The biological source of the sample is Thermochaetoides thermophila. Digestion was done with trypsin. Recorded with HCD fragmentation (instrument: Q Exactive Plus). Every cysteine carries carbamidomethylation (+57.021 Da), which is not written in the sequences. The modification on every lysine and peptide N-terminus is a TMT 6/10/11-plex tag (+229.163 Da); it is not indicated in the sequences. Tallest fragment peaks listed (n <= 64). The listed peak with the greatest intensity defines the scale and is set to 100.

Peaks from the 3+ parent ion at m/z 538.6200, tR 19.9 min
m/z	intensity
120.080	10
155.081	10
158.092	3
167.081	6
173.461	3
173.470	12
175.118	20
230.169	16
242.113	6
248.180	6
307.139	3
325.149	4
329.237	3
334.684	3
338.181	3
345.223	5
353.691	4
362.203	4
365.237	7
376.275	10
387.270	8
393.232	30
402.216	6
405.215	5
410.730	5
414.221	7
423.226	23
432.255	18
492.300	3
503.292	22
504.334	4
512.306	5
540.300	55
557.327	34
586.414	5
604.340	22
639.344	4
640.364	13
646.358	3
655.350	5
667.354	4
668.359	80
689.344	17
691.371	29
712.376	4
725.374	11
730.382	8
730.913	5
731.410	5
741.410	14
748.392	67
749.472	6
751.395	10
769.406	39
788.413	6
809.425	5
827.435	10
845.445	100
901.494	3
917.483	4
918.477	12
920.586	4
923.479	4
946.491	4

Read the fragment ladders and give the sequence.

Given a precursor m/z of 538.6200 and a charge of 3+, the neutral mass equals 1612.838 Da.

We read the y series from the C-terminus, starting from water plus a proton (19.018):
y1 175.118: +156.100 = R
y3 345.223: +170.105 = possibly A + V, or G + L/I (order not shown)
y4 432.255: +87.032 = S
y5 503.292: +71.037 = A
y6 604.340: +101.048 = T
y7 691.371: +87.031 = S
y8 748.392: +57.021 = G
y9 845.445: +97.053 = P
y10 946.491: +101.046 = T
The last y ion falls 667.35 short of MH+, which corresponds to an unread stretch

Series: b; read from: N-terminus; start: a proton (1.007):
b1 393.232: +392.225 = Y with the terminal +229.16
b2 540.300: +147.068 = F
b3 668.359: +128.059 = Q
b4 769.406: +101.047 = T
b6 923.479: +154.073 = possibly G + P (order not shown)

From these steps alone: YFQTPGSTAS<gap 170.105>R.

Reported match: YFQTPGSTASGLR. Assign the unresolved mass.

Gap 170.105 -> GL (170.106)
The whole peptide comes to 1612.841 Da, against 1612.838 measured.

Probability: 99%
Fragment annotation: y1 +R 175.12, y3 +GL 345.22, y4 +S 432.26, y5 +A 503.29, y6 +T 604.34, y7 +S 691.37, y8 +G 748.39, y9 +P 845.45, y9 2+ 423.23, y10 +T 946.49, b1 +Y 393.23, b2 +F 540.30, b3 +Q 668.36, b4 +T 769.41, b6 +PG 923.48, y1-NH3 158.09, y8-H2O 730.38, y9-H2O 827.44, y9-H2O 2+ 414.22, b4-H2O 751.40, a1 365.24, a2 512.31, a3 640.36, a4 741.41, PG internal 155.08, PGS internal 242.11, imm(F) 120.08, intact tag 230.17